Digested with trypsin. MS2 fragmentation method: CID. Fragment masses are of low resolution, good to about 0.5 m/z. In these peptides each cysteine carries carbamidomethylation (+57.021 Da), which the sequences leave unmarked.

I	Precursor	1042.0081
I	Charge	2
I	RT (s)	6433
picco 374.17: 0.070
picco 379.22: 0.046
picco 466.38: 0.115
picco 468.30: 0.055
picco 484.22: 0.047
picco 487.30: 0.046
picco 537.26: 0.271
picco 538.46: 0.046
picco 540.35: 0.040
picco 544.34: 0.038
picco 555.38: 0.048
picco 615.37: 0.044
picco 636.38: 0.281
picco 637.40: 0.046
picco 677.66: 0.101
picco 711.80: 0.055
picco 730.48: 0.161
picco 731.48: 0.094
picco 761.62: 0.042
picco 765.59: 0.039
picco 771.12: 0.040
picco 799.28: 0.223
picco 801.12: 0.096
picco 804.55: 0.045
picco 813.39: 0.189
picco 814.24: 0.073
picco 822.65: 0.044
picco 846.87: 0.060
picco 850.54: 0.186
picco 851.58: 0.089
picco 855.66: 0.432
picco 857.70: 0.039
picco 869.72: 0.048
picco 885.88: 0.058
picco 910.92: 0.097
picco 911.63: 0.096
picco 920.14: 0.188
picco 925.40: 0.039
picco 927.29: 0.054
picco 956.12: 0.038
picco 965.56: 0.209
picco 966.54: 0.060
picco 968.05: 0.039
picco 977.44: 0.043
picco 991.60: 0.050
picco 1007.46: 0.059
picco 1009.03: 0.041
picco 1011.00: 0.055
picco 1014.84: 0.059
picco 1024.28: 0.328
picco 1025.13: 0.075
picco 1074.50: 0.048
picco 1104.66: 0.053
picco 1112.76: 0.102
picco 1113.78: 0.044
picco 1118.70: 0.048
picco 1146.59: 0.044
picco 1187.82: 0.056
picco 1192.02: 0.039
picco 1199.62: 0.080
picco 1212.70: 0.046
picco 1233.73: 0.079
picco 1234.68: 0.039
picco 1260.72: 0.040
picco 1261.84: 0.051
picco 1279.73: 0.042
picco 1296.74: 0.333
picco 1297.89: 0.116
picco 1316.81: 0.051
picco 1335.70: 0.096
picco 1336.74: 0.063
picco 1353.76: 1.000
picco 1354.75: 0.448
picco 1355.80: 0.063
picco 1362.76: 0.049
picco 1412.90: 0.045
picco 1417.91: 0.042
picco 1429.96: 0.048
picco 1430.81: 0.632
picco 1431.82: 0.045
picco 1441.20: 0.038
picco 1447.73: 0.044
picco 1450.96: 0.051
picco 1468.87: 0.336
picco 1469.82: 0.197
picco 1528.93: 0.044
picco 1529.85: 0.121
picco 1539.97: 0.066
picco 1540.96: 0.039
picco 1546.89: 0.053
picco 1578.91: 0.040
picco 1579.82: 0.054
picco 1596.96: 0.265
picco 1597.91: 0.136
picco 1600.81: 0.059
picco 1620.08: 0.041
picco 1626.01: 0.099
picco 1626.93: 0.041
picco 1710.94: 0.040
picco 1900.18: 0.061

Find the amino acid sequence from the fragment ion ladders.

Precursor record: m/z 1042.0081 | charge 2+ | neutral mass 2082.002 Da.

y series, read from the C-terminus, beginning at water plus a proton (19.018):
y 379.22: +360.20 = residues not identified by this step
y 466.38: +87.16 = S
y 537.26: +70.88 = A
y 636.38: +99.12 = V
y 850.54: +214.16 = a gap that may be D + V, or L/I + T (this step gives no order)
y 965.56: +115.02 = D
y 1112.76: +147.20 = F
y 1199.62: +86.86 = S
y 1296.74: +97.12 = P
y 1353.76: +57.02 = G
y 1468.87: +115.11 = D
y 1539.97: +71.10 = A
y 1596.96: +56.99 = G
Between the last y ion and the whole peptide (MH+): 486.05 = residues not identified by this step

Start at 1.007 (a proton) and follow the b series from the N-terminus:
b 374.17: +373.16 = residues not identified by this step
b 487.30: +113.13 = L/I
b 544.34: +57.04 = G
b 615.37: +71.03 = A
b 730.48: +115.11 = D
b 1118.70: +388.22 = residues not identified by this step
b 1233.73: +115.03 = D
b 1447.73: +214.00 = a gap that may be D + V, or L/I + T (this step gives no order)
b 1546.89: +99.16 = V

These singly charged ions give only part of the sequence: [373.16]LGADGPSFD[214.00]VAS[360.20]. Leu and Ile weigh the same, so both are written L.

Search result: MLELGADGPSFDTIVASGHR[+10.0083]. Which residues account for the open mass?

Gap 373.16 -> MLE (373.167)
Gap 214.00 -> TI (214.132)
Gap 360.20 -> GHR[+10.0083] (360.190)
Total: 2082.008 Da calculated, 2082.002 Da from the precursor.

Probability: 0.99
Explained peaks:
1353.76 → y13
1354.75 → y13 M+1
855.66 → y17 2+
1468.87 → y14
1296.74 → y12
636.38 → y6
537.26 → y5
1596.96 → y16
799.28 → y16 2+
965.56 → y9
1469.82 → y14 M+1
920.14 → y18 2+
850.54 → y8
730.48 → b7
1597.91 → y16 M+1
1297.89 → y12 M+1
466.38 → y4
1112.76 → y10
677.66 → y13 2+
910.92 → y18-H2O 2+
1335.70 → y13-H2O
731.48 → b7 M+1
851.58 → y8 M+1
1199.62 → y11
1233.73 → b12
374.17 → b3
1539.97 → y15
966.54 → y9 M+1
1579.82 → y16-NH3
1546.89 → b15
1118.70 → b11
538.46 → y5 M+1
379.22 → y3
637.40 → y6 M+1
487.30 → b4
1113.78 → y10 M+1
1528.93 → b15-H2O
1447.73 → b14
615.37 → b6
1279.73 → y12-NH3
1578.91 → y16-H2O
1234.68 → b12 M+1
1540.96 → y15 M+1
544.34 → b5